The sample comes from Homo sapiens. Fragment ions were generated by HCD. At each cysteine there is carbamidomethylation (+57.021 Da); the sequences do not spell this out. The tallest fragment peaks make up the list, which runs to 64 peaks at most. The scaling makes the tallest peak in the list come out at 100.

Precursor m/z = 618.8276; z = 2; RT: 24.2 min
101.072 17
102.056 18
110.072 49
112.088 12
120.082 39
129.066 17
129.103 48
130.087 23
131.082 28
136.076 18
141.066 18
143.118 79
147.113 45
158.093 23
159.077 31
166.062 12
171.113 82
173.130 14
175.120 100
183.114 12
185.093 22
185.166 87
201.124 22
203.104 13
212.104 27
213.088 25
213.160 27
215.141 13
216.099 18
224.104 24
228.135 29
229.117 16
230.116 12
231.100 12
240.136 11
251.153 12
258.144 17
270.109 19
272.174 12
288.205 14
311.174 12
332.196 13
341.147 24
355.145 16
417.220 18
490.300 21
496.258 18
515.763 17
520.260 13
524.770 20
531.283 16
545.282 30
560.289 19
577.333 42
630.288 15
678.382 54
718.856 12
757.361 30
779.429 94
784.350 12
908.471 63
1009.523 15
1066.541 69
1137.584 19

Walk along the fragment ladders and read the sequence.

The precursor ion (m/z 618.8276, charge 2+) has a neutral mass of 1235.641 Da.

Start at 19.018 (water plus a proton) and follow the y series from the C-terminus:
y1 175.120: +156.102 = R
y2 288.205: +113.085 = L/I
y4 490.300: +202.095 = a gap that fits A + M, or T + T (order open)
y5 577.333: +87.033 = S
y6 678.382: +101.049 = T
y7 779.429: +101.047 = T
y8 908.471: +129.042 = E
y9 1009.523: +101.052 = T
y10 1066.541: +57.018 = G
y11 1137.584: +71.043 = A
The whole peptide (MH+) lies 99.06 above the last y ion, matching V

b-ion ladder, read starting at the N-terminus, from a single proton (1.007):
b2 171.113: +170.106 = a gap that fits A + V, or G + L/I (order open)
b3 228.135: +57.022 = G

From these steps alone: VAGTETTS[202.095]LR. I and L are not distinguished.

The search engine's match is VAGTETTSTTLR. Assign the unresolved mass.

Gap 202.095 -> TT (202.095)
Whole peptide: calculated 1235.636 Da, measured 1235.641.

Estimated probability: 99%
Fragment ions: 175.12 -> y1 | 779.43 -> y7 | 171.11 -> b2 | 143.12 -> a2 | 1066.54 -> y10 | 908.47 -> y8 | 678.38 -> y6 | 577.33 -> y5 | 159.08 -> int. GT | 228.14 -> b3 | 131.08 -> int. GT-CO | 212.10 -> int. AGT-H2O | 213.09 -> int. TE-H2O | 158.09 -> y1-NH3 | 185.09 -> int. TT-H2O | 490.30 -> y4 | 524.77 -> y10-H2O²⁺ | 560.29 -> y11-H2O²⁺ | 1137.58 -> y11 | 102.06 -> E immonium | 496.26 -> y9-H2O²⁺ | 141.07 -> int. GT-H2O | 129.07 -> int. AG | 101.07 -> int. AG-CO | 1009.52 -> y9 | 288.21 -> y2 | 215.14 -> int. TL | 203.10 -> int. TT | 311.17 -> b4-H2O | 112.09 -> R-NH3 immonium | 230.12 -> int. AGT | 231.10 -> int. TE